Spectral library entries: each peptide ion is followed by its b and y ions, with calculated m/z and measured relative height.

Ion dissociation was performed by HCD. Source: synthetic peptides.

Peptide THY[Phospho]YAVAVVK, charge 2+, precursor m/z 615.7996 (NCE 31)
```
147.11  98% = y_1+
239.11  72% = b_2+
246.18  67% = y_2+
345.25  18% = y_3+
408.16  5% = b_6++
416.29  20% = y_4+
443.68  7% = b_7++
482.14  22% = b_3+
515.36  7% = y_5+
565.28  75% = y_9++
586.39  7% = y_6+
645.21  13% = b_4+
716.24  38% = b_5+
749.46  24% = y_7+
815.31  50% = b_6+
886.35  100% = b_7+
985.42  76% = b_8+
992.49  62% = y_8+
1084.49  12% = b_9+
```

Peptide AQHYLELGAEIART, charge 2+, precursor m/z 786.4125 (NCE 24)
```
200.10  6% = b_2+
276.17  3% = y_2+
337.16  36% = b_3+
347.20  5% = y_3+
460.29  6% = y_4+
500.23  23% = b_4+
589.33  4% = y_5+
613.31  14% = b_5+
660.37  5% = y_6+
686.86  100% = y_12++
717.39  29% = y_7+
726.88  13% = b_13++
742.35  16% = b_6+
750.89  3% = y_13++
830.47  18% = y_8+
855.44  11% = b_7+
912.46  3% = b_8+
959.52  18% = y_9+
983.49  2% = b_9+
1072.60  26% = y_10+
1112.54  2% = b_10+
1225.62  1% = b_11+
1235.66  21% = y_11+
1372.72  7% = y_12+
```

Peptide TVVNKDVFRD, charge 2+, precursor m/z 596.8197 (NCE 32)
```
134.04  11% = y_1+
201.12  100% = b_2+
290.15  5% = y_2+
300.19  13% = b_3+
390.21  10% = y_6++
437.21  15% = y_3+
447.23  40% = y_7++
496.76  73% = y_8++
530.30  11% = b_9++
536.28  32% = y_4+
546.30  11% = y_9++
651.31  56% = y_5+
657.36  7% = b_6+
779.40  38% = y_6+
893.45  82% = y_7+
992.52  89% = y_8+
```

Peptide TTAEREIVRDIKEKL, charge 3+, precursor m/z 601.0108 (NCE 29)
```
132.10  9% = y_1+
203.10  9% = b_2+
260.20  36% = y_2+
389.24  9% = y_3+
528.79  5% = b_9++
586.31  64% = b_10++
630.42  5% = y_5+
642.85  5% = b_11++
688.33  9% = b_6+
699.92  5% = y_11++
706.90  73% = b_12++
771.42  100% = b_13++
799.96  9% = y_13++
835.47  18% = b_14++
```

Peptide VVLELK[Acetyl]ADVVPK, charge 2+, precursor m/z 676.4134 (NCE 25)
```
147.11  4% = y_1+
199.14  53% = b_2+
244.17  100% = y_2+
312.23  19% = b_3+
343.23  24% = y_3+
441.27  21% = b_4+
442.30  6% = y_4+
456.28  13% = y_8++
520.80  4% = y_9++
554.35  11% = b_5+
557.33  13% = y_5+
577.34  80% = y_10++
626.88  5% = y_11++
628.37  36% = y_6+
724.46  12% = b_6+
795.50  9% = b_7+
798.47  45% = y_7+
910.52  18% = b_8+
911.56  50% = y_8+
1009.59  27% = b_9+
1040.60  48% = y_9+
1108.66  28% = b_10+
1153.68  57% = y_10+
1252.75  2% = y_11+
```

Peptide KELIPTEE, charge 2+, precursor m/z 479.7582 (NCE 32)
```
148.06  76% = y_1+
258.14  37% = b_2+
277.10  16% = y_2+
341.71  2% = b_6++
371.23  36% = b_3+
378.15  16% = y_3+
475.20  75% = y_4+
484.31  100% = b_4+
581.37  4% = b_5+
588.29  3% = y_5+
682.41  13% = b_6+
811.46  13% = b_7+
```

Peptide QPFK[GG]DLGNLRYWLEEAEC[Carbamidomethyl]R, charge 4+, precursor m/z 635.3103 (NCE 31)
```
175.12  13% = y_1+
226.12  2% = b_2+
232.60  2% = y_3++
268.12  7% = y_4++
335.15  41% = y_2+
373.19  5% = b_3+
397.16  1% = y_6++
464.19  44% = y_3+
535.23  84% = y_4+
664.27  100% = y_5+
706.32  10% = y_10++
723.88  4% = b_11++
735.36  2% = b_17+++
762.87  11% = y_11++
793.31  72% = y_6+
804.06  4% = y_18+++
816.92  4% = b_12++
819.89  26% = y_12++
848.40  63% = y_13++
873.46  6% = b_13++
904.94  7% = y_14++
906.40  7% = y_7+
962.45  6% = y_15++
```

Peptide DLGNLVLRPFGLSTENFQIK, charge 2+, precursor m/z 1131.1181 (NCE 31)
```
147.11  41% = y_1+
229.12  17% = b_2+
260.20  71% = y_2+
286.14  9% = b_3+
388.26  35% = y_3+
400.18  37% = b_4+
513.27  56% = b_5+
535.32  35% = y_4+
612.34  26% = b_6+
648.38  5% = b_12++
649.37  33% = y_5+
725.42  12% = b_7+
768.91  4% = y_13++
778.41  13% = y_6+
806.94  8% = b_15++
863.96  11% = b_16++
874.99  4% = y_15++
879.46  9% = y_7+
881.52  100% = b_8+
931.53  6% = y_16++
937.49  39% = b_17++
966.49  19% = y_8+
1001.52  14% = b_18++
1017.06  9% = y_18++
1058.07  11% = b_19++
1073.60  70% = y_19++
1079.57  5% = y_9+
1125.64  27% = b_10+
1136.59  10% = y_10+
1182.66  11% = b_11+
1295.75  39% = b_12+
1380.72  36% = y_12+
1382.78  22% = b_13+
1483.83  14% = b_14+
1536.82  10% = y_13+
1612.87  36% = b_15+
1649.90  7% = y_14+
1726.91  24% = b_16+
1748.97  4% = y_15+
1873.98  22% = b_17+
1976.10  3% = y_17+
```

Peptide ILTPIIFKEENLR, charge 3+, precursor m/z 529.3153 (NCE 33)
```
175.12  7% = y_1+
227.18  41% = b_2+
288.20  2% = y_2+
328.22  7% = b_3+
394.72  7% = y_6++
402.25  8% = y_3+
425.28  11% = b_4+
468.25  15% = y_7++
524.79  29% = y_8++
531.29  14% = y_4+
581.33  22% = y_9++
629.86  100% = y_10++
660.33  35% = y_5+
680.39  76% = y_11++
736.93  12% = y_12++
788.43  37% = y_6+
935.49  71% = y_7+
1048.58  41% = y_8+
1161.66  10% = y_9+
1258.72  6% = y_10+
```

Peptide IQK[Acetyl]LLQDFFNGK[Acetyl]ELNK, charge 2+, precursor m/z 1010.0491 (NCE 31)
```
242.15  22% = b_2+
261.16  17% = y_2+
374.24  13% = y_3+
412.26  100% = b_3+
503.28  16% = y_4+
525.34  31% = b_4+
638.42  10% = b_5+
673.39  4% = y_5+
730.41  21% = y_6+
844.45  20% = y_7+
991.52  17% = y_8+
1138.59  20% = y_9+
1253.62  31% = y_10+
1381.67  24% = y_11+
1494.76  27% = y_12+
1607.84  17% = y_13+
1777.95  4% = y_14+
```